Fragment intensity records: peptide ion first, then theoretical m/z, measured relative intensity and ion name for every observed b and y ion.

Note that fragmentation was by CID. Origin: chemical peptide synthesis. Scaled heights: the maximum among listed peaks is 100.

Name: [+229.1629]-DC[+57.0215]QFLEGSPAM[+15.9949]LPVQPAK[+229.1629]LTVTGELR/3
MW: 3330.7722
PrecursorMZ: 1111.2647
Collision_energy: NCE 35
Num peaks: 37
575.315 10 y5
633.286 15 b3
658.909 5 y10++
707.435 25 y11++
771.464 20 y12++
775.431 10 y7
780.355 25 b4
869.525 100 y14++
888.515 15 y8
893.439 30 b5
926.067 25 y15++
999.585 5 y16++
1022.481 55 b6
1079.503 25 b7
1127.146 5 y19++
1155.656 25 y20++
1166.535 65 b8
1220.178 15 y21++
1222.640 10 b18++
1245.773 5 y9
1276.720 5 y22++
1279.182 5 b19++
1329.705 5 b20++
1334.625 15 b10
1350.254 10 y23++
1413.863 70 y11
1481.660 15 b11
1494.298 20 y25++
1522.796 35 b24++
1541.921 15 y12
1579.338 15 b25++
1594.744 25 b12
1640.990 5 y13
1738.042 55 y14
1790.865 5 b14
1851.126 5 y15
1918.924 5 b15

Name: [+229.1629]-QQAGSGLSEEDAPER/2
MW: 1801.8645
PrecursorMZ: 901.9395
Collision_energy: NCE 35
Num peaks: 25
358.229 9 b1
401.214 6 y3
472.251 82 y4
486.287 11 b2
557.324 8 b3
587.278 8 y5
614.346 5 b4
701.378 6 b5
716.321 9 y6
758.399 5 b6
845.364 3 y7
871.484 10 b7
932.396 6 y8
958.516 3 b8
1045.480 2 y9
1087.558 10 b9
1102.501 6 y10
1189.533 4 y11
1216.601 11 b10
1246.555 12 y12
1317.592 11 y13
1331.628 100 b11
1402.665 16 b12
1445.650 7 y14
1628.760 8 b14

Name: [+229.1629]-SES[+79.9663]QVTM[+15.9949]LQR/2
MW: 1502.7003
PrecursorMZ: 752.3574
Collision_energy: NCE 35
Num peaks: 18
303.178 14 y2
317.202 14 b1
382.210 2 y6++
416.262 31 y3
446.245 60 b2
563.297 23 y4
613.243 6 b3
664.345 94 y5
741.302 4 b4
763.413 24 y6
840.370 71 b5
891.472 100 y7
941.418 3 b6
1058.470 30 y8
1088.453 6 b7
1187.513 5 y9
1201.537 20 b8
1329.596 28 b9

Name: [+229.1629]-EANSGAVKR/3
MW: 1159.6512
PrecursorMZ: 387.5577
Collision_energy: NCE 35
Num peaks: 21
175.119 43 y1
201.645 24 y3++
237.163 27 y4++
265.674 47 y5++
303.214 55 y2
309.190 83 y6++
359.213 25 b1
366.212 30 y7++
401.730 7 y8++
402.282 100 y3
430.250 47 b2
473.319 71 y4
493.777 15 b8++
530.341 71 y5
544.293 85 b3
617.373 22 y6
631.325 14 b4
688.346 27 b5
731.416 2 y7
759.383 18 b6
858.452 4 b7

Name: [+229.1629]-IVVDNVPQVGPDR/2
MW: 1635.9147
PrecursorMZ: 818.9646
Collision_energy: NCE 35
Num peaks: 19
387.199 2 y3
442.323 26 b2
444.220 9 y4
541.391 15 b3
543.289 6 y5
656.418 89 b4
671.347 3 y6
768.400 59 y7
770.461 38 b5
867.468 11 y8
869.529 54 b6
966.582 2 b7
981.511 100 y9
1094.641 7 b8
1096.538 28 y10
1193.709 11 b9
1195.607 34 y11
1250.731 3 b10
1462.810 10 b12

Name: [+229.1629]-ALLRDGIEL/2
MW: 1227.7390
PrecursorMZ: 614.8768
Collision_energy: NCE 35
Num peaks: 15
301.207 17 b1
342.242 14 b4++
351.693 17 y6++
399.755 71 b5++
414.291 17 b2
428.266 14 b6++
464.777 2 y8++
484.808 21 b7++
527.375 24 b3
549.329 100 b8++
683.477 2 b4
702.378 7 y6
815.462 12 y7
928.546 19 y8
968.609 7 b7

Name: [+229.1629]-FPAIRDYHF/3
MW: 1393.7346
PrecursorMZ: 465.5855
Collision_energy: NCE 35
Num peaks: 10
166.086 7 y1
303.145 3 y2
369.172 1 y5++
377.239 5 b1
407.760 8 b5++
509.759 2 y8++
545.328 5 b3
546.806 35 b7++
615.335 100 b8++
658.413 2 b4

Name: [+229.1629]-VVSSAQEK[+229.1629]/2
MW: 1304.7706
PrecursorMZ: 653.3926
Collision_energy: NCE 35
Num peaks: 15
329.239 67 b1
376.276 57 y1
428.307 40 b2
489.277 3 y7++
505.318 21 y2
515.339 29 b3
602.371 27 b4
633.377 27 y3
673.408 20 b5
704.414 28 y4
791.446 34 y5
801.467 20 b6
878.478 81 y6
930.509 45 b7
977.547 100 y7

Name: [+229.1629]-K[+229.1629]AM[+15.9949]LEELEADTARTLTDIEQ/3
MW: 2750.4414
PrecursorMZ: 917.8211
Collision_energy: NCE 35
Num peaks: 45
276.119 3 y2
329.736 3 b2++
389.203 3 y3
459.796 4 b4++
504.230 3 y4
523.777 3 y9++
587.428 7 b1
588.839 15 b6++
605.278 5 y5
631.815 4 y11++
645.381 15 b7++
658.465 7 b2
667.333 4 y12++
709.902 27 b8++
718.362 4 y6
731.855 8 y13++
745.420 12 b9++
788.397 66 y14++
802.934 47 b10++
805.501 15 b3
819.409 5 y7
852.918 4 y15++
853.458 16 b11++
888.976 10 b12++
967.027 16 b13++
973.981 5 y17++
975.511 16 y8
1017.551 10 b14++
1046.548 7 y9
1047.627 7 b5
1074.093 47 b15++
1083.018 3 y19++
1124.617 27 b16++
1147.595 16 y10
1176.670 3 b6
1182.130 85 b17++
1238.672 100 b18++
1262.622 14 y11
1289.754 14 b7
1303.193 88 b19++
1333.659 11 y12
1418.797 1 b8
1462.702 7 y13
1575.786 3 y14
1604.861 3 b10

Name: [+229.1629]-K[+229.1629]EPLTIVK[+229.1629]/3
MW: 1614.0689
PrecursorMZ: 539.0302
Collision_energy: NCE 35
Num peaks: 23
294.218 12 b1++
294.718 6 y3++
345.242 54 y4++
358.739 100 b2++
376.276 26 y1
401.784 3 y5++
407.265 15 b3++
450.310 21 y6++
463.807 60 b4++
475.344 51 y2
514.831 50 y7++
570.873 37 b6++
587.428 6 b1
588.428 25 y3
620.407 28 b7++
689.476 37 y4
716.471 10 b2
802.560 3 y5
899.613 41 y6
926.608 3 b4
1028.655 1 y7
1140.739 3 b6
1239.808 1 b7

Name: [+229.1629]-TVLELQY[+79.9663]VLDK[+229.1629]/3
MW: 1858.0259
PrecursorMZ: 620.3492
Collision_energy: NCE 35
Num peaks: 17
352.231 2 y4++
376.276 42 y1
430.286 3 b2
473.746 16 y5++
491.303 100 y2
537.775 6 y6++
543.370 6 b3
594.317 10 y7++
604.387 69 y3
658.839 2 y8++
672.413 19 b4
703.455 19 y4
785.497 16 b5
913.556 13 b6
946.485 8 y5
1156.585 8 b7
1255.654 5 b8

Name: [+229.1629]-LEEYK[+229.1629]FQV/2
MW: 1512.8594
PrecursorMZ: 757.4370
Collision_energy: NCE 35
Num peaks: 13
343.254 10 b1
472.297 16 b2
561.334 25 b5++
601.339 20 b3
634.868 35 b6++
698.897 100 b7++
750.471 5 y4
764.403 3 b4
913.534 20 y5
1042.577 16 y6
1121.661 3 b5
1171.620 19 y7
1268.729 3 b6